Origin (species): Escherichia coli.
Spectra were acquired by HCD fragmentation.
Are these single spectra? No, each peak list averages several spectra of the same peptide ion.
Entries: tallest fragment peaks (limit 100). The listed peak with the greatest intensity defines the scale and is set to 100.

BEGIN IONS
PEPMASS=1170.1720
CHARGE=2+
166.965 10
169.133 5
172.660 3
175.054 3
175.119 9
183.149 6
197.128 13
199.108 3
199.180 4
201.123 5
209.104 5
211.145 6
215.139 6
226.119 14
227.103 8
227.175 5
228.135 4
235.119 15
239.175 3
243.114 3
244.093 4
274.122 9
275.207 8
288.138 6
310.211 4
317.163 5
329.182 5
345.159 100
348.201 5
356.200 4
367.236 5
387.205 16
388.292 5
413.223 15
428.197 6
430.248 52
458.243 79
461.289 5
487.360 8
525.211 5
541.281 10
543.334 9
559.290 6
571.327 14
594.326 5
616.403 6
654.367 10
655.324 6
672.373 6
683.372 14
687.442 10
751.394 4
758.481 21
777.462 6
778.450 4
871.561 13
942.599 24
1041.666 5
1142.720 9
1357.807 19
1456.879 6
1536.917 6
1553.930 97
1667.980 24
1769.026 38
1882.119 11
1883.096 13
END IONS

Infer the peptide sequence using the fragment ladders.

The precursor appears at m/z 1170.1720 with charge 2+; its neutral mass is 2338.329 Da.

Start at 19.018 (water plus a proton) and follow the y series from the C-terminus:
y2 275.207: +256.189 = a mass that would fit K + K
y3 388.292: +113.085 = L/I
y4 487.360: +99.068 = V
y5 616.403: +129.043 = E
y6 687.442: +71.039 = A
y7 758.481: +71.039 = A
y8 871.561: +113.080 = L/I
y9 942.599: +71.038 = A
y10 1041.666: +99.067 = V
y11 1142.720: +101.054 = T
y13 1357.807: +215.087 = a mass that would fit N + T, or Q + S
y14 1456.879: +99.072 = V
y15 1553.930: +97.051 = P
y16 1667.980: +114.050 = N
y17 1769.026: +101.046 = T
y18 1882.119: +113.093 = L/I
Taking the last y ion from MH+ leaves 457.22 = a gap (residues unknown)

b series, read from the N-terminus, beginning at a proton (1.007):
b2 175.054: +174.047 = a mass that would fit A + C, or S + S
b3 288.138: +113.084 = L/I
b4 345.159: +57.021 = G
b5 458.243: +113.084 = L/I
b6 571.327: +113.084 = L/I
b7 672.373: +101.046 = T

Together the steps give <gap 174.047>LGLLTNPV<gap 215.087>TVALAAEVL<gap 256.189>, with each open stretch written as its mass. Each L may be isoleucine.

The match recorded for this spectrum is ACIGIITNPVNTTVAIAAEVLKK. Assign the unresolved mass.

- AC: calculated 174.046, observed 174.047
- NT: calculated 215.091, observed 215.087
- KK: calculated 256.190, observed 256.189
The peptide's calculated mass is 2338.329 Da.

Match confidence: 99%
Fragment annotation: 345.16 -> b4+ | 1553.93 -> y15+ | 458.24 -> b5+ | 430.25 -> a5+ | 1769.03 -> y17+ | 942.60 -> y9+ | 1667.98 -> y16+ | 758.48 -> y7+ | 1357.81 -> y13+ | 387.21 -> int CIGI | 571.33 -> b6+ | 197.13 -> int PV | 871.56 -> y8+ | 1883.10 -> y18+ isotope | 1882.12 -> y18+ | 687.44 -> y6+ | 654.37 -> b7-H2O+ | 543.33 -> a6+ | 1142.72 -> y11+ | 274.12 -> int CIG | 487.36 -> y4+ | 275.21 -> y2+ | 672.37 -> b7+ | 1456.88 -> y14+ | 288.14 -> b3+ | 215.14 -> int IT | 1536.92 -> y15-NH3+ | 616.40 -> y5+ | 777.46 -> y15++ | 388.29 -> y3+ | 1041.67 -> y10+ | 169.13 -> int PV-CO | 201.12 -> int TV | 227.18 -> int II | 329.18 -> int ITN | 317.16 -> a4+ | 199.18 -> int II-CO | 175.05 -> b2+